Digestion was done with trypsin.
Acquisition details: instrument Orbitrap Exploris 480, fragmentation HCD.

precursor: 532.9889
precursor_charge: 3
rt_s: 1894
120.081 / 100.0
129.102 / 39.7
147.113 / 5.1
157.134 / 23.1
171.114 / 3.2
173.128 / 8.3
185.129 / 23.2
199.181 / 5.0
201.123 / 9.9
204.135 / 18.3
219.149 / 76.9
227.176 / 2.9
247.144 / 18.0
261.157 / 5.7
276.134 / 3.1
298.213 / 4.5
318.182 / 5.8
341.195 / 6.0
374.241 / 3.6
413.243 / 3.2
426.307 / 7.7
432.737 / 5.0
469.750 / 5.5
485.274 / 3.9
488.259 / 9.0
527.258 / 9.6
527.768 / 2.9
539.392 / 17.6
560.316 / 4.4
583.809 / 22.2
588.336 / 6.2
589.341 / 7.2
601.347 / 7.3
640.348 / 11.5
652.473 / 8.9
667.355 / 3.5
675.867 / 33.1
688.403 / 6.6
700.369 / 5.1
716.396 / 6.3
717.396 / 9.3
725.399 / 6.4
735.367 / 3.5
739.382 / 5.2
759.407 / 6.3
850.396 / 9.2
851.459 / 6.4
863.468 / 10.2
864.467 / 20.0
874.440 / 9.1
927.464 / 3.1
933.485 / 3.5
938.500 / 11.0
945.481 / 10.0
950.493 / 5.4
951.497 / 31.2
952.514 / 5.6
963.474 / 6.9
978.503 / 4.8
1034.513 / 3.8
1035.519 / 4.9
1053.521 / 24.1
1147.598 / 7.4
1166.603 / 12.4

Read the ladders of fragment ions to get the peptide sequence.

For the precursor at m/z 532.9889 in charge state 3+, the neutral mass is 1595.945 Da.

y ions read from the C-terminal end; the starting point is water plus a proton (19.018):
y1 147.113: +128.095 = K
y2 204.135: +57.022 = G
y3 341.195: +137.060 = H
y4 488.259: +147.064 = F
y5 601.347: +113.088 = L/I
y7 759.407: +158.060 = a gap that may be A + S, or G + T (this step gives no order)
y8 874.440: +115.033 = D
y9 945.481: +71.041 = A
Step from the last y ion to MH+: 651.47 = a gap of unknown composition

b ions read from the N-terminal end; the starting point is a proton (1.007):
b? 426.307: +425.300 = a gap of unknown composition
b? 539.392: +113.085 = L/I
b? 652.473: +113.081 = L/I

Putting the steps together: [425.300 Da]LLAD[158.060 Da]LFHGK. This is not a full sequence. L stands for leucine or isoleucine, which have the same mass.

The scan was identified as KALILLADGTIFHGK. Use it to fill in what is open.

KALI accounts for the 425.300 gap (calc. 425.300).
GT accounts for the 158.060 gap (calc. 158.069).
Whole peptide: calculated 1595.940 Da, measured 1595.945.

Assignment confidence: very strong
Peaks accounted for: 120.08 imm. F; 129.10 y_1-H2O; 147.11 y_1; 204.14 y_2; 298.21 internal ALI; 341.20 y_3; 426.31 b_4; 488.26 y_4; 539.39 b_5; 601.35 y_5; 652.47 b_6; 688.40 b_13-H2O²⁺; 759.41 y_7; 874.44 y_8; 927.46 y_9-H2O; 945.48 y_9
Apparently also in the isolation window: ISFQDVLNK/2 at m/z 532.29, with 201.12 b_2; 261.16 y_2; 374.24 y_3; 588.34 y_5; 716.40 y_6; 863.47 y_7; 950.49 y_8